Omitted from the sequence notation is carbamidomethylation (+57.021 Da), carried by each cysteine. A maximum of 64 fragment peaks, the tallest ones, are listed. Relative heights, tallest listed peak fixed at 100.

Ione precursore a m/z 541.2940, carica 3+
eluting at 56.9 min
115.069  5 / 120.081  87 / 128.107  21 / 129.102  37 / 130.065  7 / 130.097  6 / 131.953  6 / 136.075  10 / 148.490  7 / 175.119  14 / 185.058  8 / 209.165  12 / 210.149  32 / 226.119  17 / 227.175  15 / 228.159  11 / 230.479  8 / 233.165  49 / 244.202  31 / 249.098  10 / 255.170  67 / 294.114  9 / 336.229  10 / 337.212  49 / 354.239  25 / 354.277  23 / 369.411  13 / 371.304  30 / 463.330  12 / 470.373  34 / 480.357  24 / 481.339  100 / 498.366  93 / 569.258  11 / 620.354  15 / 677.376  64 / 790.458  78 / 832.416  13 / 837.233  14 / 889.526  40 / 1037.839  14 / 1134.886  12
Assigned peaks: 120.081: Imm-F; 175.119: y1; 233.165: a2; 620.354: y5; 677.376: y6; 790.458: y7; 832.416: b7; 889.526: y8
ID: LFDDNKVIGGFQLR, 90%
Modified residues: none
Chemical formula: C74H116N20O21
Monoisotopic mass: 1620.8624 Da
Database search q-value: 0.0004

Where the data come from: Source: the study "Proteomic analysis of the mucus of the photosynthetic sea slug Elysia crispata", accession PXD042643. The sample analysed here came from Elysia crispata. The digest was prepared with trypsin. Fragmentation by HCD; spectra measured on Q Exactive.